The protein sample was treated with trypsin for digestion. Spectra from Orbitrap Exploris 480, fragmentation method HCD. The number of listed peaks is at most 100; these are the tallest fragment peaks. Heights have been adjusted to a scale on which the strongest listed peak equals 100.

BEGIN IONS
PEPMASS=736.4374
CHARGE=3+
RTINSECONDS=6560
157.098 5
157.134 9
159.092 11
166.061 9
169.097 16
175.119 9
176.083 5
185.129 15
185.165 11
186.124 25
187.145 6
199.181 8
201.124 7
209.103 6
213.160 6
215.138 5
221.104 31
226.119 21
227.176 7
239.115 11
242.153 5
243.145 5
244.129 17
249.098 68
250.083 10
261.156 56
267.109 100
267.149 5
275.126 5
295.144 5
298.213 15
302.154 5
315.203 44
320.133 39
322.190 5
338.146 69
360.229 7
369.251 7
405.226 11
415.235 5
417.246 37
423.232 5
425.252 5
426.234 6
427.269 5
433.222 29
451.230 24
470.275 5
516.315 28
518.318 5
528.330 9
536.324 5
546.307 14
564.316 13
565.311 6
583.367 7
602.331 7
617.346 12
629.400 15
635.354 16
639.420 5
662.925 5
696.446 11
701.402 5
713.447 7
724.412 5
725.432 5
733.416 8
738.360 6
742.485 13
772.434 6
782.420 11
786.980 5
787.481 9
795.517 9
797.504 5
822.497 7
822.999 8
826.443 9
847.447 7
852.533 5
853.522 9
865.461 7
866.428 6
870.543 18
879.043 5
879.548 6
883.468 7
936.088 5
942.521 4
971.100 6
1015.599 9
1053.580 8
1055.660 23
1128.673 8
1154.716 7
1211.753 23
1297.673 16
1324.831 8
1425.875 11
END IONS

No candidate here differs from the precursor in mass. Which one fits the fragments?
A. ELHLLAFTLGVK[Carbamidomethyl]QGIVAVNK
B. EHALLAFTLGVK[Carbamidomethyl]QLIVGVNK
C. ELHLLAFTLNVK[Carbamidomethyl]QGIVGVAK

Candidate B.

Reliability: 0.90
Annotated peaks: internal GV = 157.098 | internal AL-CO = 157.134 | internal AL = 185.129 | internal IV-CO = 185.165 | internal TL-CO = 187.145 | internal LL-CO = 199.181 | internal HA = 209.103 | internal IV = 213.160 | internal TL = 215.138 | b4^2 = 226.119 | internal LL = 227.176 | a2 = 239.115 | internal QL = 242.153 | y2-H2O = 243.145 | y2-NH3 = 244.129 | b2-H2O = 249.098 | y2 = 261.156 | b2 = 267.109 | internal ALL = 298.213 | y6^2 = 315.203 | b3-H2O = 320.133 | internal HAL = 322.190 | b3 = 338.146 | y3 = 360.229 | internal ALLA = 369.251 | y4 = 417.246 | internal K[Carbamidomethyl]QL = 427.269 | b4-H2O = 433.222 | b4 = 451.230 | internal GVK[Carbamidomethyl]Q = 470.275 | y5 = 516.315 | y9^2 = 528.330 | a5 = 536.324 | b5-H2O = 546.307 | b5 = 564.316 | b6-H2O = 617.346 | y6 = 629.400 | b6 = 635.354 | y12^2 = 662.925 | y13^2 = 713.447 | b13-H2O^2 = 724.412 | b13^2 = 733.416 | y7 = 742.485 | b7 = 782.420 | y14^2 = 786.980 | y14^2+i = 787.481 | y15^2 = 822.497 | y15^2+i = 822.999 | y8-NH3 = 853.522 | b8-H2O = 865.461 | y8 = 870.543 | y16^2 = 879.043 | y16^2+i = 879.548 | b8 = 883.468 | y18^2 = 971.100 | b10 = 1053.580 | y9 = 1055.660 | y10 = 1154.716 | y11 = 1211.753 | y12 = 1324.831 | y13 = 1425.875